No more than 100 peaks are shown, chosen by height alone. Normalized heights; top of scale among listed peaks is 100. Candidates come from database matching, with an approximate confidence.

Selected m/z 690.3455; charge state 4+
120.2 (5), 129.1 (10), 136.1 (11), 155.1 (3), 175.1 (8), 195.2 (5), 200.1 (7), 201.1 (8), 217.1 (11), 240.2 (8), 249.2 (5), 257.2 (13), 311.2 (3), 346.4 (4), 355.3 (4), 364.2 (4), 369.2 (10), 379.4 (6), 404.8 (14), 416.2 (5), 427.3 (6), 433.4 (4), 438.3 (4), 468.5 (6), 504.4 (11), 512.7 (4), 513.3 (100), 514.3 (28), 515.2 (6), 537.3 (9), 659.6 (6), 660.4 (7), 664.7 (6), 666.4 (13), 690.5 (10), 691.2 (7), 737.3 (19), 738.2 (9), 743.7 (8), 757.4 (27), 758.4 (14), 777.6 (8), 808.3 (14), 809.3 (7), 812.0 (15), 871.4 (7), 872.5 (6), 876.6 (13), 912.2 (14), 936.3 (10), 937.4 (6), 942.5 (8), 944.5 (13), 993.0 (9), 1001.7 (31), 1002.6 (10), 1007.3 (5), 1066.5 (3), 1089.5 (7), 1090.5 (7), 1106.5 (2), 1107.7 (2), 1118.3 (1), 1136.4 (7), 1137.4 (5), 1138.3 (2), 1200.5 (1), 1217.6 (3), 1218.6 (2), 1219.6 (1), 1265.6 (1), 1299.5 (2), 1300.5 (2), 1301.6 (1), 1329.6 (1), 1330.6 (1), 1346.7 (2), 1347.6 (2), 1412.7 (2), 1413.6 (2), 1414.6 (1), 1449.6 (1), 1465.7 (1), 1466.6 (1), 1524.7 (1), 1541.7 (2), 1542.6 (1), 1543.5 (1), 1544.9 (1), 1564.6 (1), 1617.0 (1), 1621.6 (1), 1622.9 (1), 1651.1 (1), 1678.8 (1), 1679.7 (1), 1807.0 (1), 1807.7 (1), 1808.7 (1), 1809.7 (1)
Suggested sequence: unknown
Precursor neutral mass: 2757.353 Da

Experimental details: Protease used: trypsin. Fragmentation: HCD; instrument: Orbitrap Fusion. Fragment tolerance: 0.5 m/z.